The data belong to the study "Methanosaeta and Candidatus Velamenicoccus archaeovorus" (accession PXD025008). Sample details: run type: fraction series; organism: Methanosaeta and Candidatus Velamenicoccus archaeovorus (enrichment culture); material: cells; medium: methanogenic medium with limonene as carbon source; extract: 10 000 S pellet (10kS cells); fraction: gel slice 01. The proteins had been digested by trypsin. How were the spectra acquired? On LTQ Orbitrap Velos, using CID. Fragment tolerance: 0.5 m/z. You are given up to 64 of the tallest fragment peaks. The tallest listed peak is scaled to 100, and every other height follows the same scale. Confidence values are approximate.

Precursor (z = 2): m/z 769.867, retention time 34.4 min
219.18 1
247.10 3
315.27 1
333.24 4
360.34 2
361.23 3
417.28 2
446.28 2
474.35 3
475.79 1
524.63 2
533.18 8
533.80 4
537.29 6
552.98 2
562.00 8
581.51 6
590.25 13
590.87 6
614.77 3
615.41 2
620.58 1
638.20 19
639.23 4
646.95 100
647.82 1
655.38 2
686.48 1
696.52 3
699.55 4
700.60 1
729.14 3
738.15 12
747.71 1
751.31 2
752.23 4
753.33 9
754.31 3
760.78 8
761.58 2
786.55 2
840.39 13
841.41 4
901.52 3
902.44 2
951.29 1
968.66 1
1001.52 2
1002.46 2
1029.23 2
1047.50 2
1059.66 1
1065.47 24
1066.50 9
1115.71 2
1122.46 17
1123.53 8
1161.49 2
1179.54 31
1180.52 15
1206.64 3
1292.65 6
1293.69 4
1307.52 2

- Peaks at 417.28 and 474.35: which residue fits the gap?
  For a gap of 57.07, the match is glycine (G), with residue mass 57.02.

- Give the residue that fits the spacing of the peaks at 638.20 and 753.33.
  Between the peaks lies a gap of 115.13, matching aspartate (D), for which the residue mass is 115.03.

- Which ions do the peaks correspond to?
  y3 +TGR 333.24 | y5 +GM(ox) 537.29 | y6 +T 638.20 | y7 +D 753.33 | y8 +S 840.39 | y10 +PQ 1065.47 | y10^2 533.18 | y11 +G 1122.46 | y11^2 562.00 | y12 +G 1179.54 | y12^2 590.25 | y13 +I 1292.65 | y13^2 646.95 | y14^2 +V 696.52 | b2 +FV 247.10 | b4 +IG 417.28 | b5 +G 474.35 | b7 +PQ 699.55 | b9 +SD 901.52 | b10 +T 1002.46 | b12 +GM(ox) 1206.64 | y6 isotope 639.23 | b7 isotope 700.60 | y7 isotope 754.31 | y8 isotope 841.41 | y10 isotope 1066.50 | y11 isotope 1123.53 | y12 isotope 1180.52 | y13 isotope 1293.69

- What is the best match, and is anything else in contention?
  FVIGGPQSDTGM(ox)TGR [0.99]

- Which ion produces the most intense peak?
  The peak at m/z 646.95 belongs to y13^2, i.e. the last 13 residues (IGGPQSDTGMTGR), charge 2+.

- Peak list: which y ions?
  y3, y5, y6, y7, y8, y10, y11, y12, y13 and y14.

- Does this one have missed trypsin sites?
  None present.

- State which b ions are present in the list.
  b2, b4, b5, b7, b9, b10 and b12.